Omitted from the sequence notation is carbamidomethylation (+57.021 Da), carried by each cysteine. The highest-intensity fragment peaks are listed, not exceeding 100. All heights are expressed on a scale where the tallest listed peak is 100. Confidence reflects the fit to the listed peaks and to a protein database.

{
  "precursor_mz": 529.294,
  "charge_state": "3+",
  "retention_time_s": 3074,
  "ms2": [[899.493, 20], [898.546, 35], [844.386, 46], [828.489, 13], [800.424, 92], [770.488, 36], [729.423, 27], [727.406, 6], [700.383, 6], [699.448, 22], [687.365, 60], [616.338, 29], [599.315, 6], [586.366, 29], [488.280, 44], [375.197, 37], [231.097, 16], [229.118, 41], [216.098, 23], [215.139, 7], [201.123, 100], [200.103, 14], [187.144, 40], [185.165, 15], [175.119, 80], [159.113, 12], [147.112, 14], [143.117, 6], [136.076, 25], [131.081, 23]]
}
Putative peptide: SVNRTELVAQIAER
Certainty: near certain, 99%
Mods: none
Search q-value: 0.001
Annotation:
159.113	a2
175.119	y1
200.103	internal-AQ
231.097	internal-TE
375.197	y3
488.280	y4
599.315	y5-NH3
616.338	y5
700.383	y12++
800.424	b7
899.493	b8

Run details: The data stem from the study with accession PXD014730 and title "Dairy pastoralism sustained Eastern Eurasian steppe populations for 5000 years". The sample: organism: Homo sapiens (ancient); material: dental calculus; extract: demineralized, SP3 protein extraction. Proteolysis: trypsin. Acquisition was done on Q Exactive.